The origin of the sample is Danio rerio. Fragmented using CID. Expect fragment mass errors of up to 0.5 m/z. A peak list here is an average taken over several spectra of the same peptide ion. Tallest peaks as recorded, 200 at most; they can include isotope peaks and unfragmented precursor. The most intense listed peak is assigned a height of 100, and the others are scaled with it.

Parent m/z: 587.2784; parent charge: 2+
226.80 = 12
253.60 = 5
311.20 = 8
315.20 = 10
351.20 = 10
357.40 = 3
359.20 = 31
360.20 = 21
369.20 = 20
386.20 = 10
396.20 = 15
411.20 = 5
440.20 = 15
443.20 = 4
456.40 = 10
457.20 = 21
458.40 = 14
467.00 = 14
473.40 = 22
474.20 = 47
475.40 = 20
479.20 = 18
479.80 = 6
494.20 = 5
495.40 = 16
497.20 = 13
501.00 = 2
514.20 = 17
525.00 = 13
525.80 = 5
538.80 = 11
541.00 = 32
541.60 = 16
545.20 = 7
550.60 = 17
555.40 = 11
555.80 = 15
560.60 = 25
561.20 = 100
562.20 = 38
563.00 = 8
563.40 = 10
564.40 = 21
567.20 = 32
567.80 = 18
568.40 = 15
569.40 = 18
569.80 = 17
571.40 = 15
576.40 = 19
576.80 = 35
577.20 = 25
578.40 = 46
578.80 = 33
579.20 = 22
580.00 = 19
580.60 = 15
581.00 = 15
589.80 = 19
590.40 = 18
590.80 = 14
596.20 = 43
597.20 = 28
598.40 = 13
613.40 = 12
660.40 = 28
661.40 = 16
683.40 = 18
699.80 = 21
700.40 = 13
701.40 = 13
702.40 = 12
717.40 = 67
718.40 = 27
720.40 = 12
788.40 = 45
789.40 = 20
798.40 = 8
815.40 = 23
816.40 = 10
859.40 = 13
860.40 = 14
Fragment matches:
* 359.20 = y3
* 474.20 = y4
* 561.20 = y5
* 660.40 = y6
* 717.40 = y7
* 788.40 = y8
* 859.40 = y9
* 315.20 = b3
* 386.20 = b4
* 457.20 = b5
* 514.20 = b6
* 700.40 = b8
* 815.40 = b9
* 369.20 = b4-NH3
* 440.20 = b5-NH3
* 497.20 = b6-NH3
* 578.40 = prec-H2O++
* 475.40 = y4 M+1
* 562.20 = y5 M+1
* 718.40 = y7 M+1
* 789.40 = y8 M+1
* 816.40 = b9 M+1
Proposed peptides:
1. AENAAGVSDPSR | 99%
Calculated monoisotopic mass: 1172.5422 Da
Matched intensity: 40%
Cleavages seen: 7 of 11
Stretches of unproven order: A1-N3, P10-R12